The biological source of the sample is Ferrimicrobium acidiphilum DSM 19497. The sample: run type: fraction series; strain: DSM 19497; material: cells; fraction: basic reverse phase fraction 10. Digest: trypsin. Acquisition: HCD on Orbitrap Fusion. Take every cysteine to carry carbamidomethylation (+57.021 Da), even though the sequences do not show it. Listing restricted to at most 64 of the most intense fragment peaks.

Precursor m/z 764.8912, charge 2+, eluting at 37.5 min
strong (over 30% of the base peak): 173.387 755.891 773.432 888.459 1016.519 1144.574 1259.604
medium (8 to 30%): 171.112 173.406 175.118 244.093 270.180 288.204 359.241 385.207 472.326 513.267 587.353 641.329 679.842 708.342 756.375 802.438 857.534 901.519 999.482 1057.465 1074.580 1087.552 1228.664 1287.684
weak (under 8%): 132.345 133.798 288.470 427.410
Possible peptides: {"LGVDGAQDWDLALR": "secure, 99%"}
Modifications: none; Precursor mass error: -0.2 ppm; Explained intensity: 82%; Bonds covered: 13 of 13; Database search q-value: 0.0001; From protein: Hyaluronan synthase (hyaD1, A0A0D8FVD0); Location: 292-305; Taxon: Ferrimicrobium acidiphilum; Neutral mass: 1527.768 Da; Residues the ladder does not order: none
Peak labels: b_2 (171.112); y_1 (175.118); int(QD) (244.093); b_3 (270.180); y_2 (288.204); y_3 (359.241); b_4 (385.207); y_4 (472.326); b_6 (513.267); y_5 (587.353); b_7 (641.329); y_12(2+) (679.842); y_13(2+) (708.342); prec-H2O(2+) (755.891); prec-NH3(2+) (756.375); y_6 (773.432); y_7 (888.459); y_8-NH3 (999.482); y_8 (1016.519); b_10 (1057.465); y_9 (1087.552); y_10 (1144.574); y_11 (1259.604)